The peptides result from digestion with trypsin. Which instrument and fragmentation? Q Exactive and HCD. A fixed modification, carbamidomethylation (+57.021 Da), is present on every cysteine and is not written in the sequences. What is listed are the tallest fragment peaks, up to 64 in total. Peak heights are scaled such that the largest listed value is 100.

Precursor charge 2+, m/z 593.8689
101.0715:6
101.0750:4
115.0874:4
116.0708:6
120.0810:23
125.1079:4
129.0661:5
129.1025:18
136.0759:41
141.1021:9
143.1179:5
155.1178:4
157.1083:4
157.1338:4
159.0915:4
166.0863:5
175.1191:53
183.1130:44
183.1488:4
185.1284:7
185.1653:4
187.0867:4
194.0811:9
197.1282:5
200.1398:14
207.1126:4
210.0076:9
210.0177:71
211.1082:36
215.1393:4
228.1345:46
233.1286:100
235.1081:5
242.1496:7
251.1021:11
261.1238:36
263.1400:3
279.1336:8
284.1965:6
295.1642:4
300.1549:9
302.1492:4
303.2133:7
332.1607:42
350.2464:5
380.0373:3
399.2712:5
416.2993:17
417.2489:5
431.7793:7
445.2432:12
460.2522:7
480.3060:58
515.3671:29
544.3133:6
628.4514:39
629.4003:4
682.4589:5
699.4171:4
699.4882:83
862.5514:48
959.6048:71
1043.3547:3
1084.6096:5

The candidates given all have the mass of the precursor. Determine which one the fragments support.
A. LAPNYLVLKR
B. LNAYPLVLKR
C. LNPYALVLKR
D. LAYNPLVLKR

Candidate C, LNPYALVLKR.

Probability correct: 99%
Ion assignments: 175.1191: y1, 303.2133: y2, 416.2993: y3, 515.3671: y4, 628.4514: y5, 699.4882: y6, 350.2464: y6++, 862.5514: y7, 431.7793: y7++, 959.6048: y8, 480.3060: y8++, 228.1345: b2, 157.1083: y1-H2O, 399.2712: y3-NH3, 682.4589: y6-NH3, 211.1082: b2-NH3, 200.1398: a2, 157.1338: AL-CO internal, 185.1284: AL internal, 207.1126: YA-CO internal, 233.1286: PY-CO internal, 235.1081: YA internal, 261.1238: PY internal, 284.1965: ALV internal, 332.1607: PYA internal, 445.2432: PYAL internal, 544.3133: PYALV internal, 136.0759: imm Y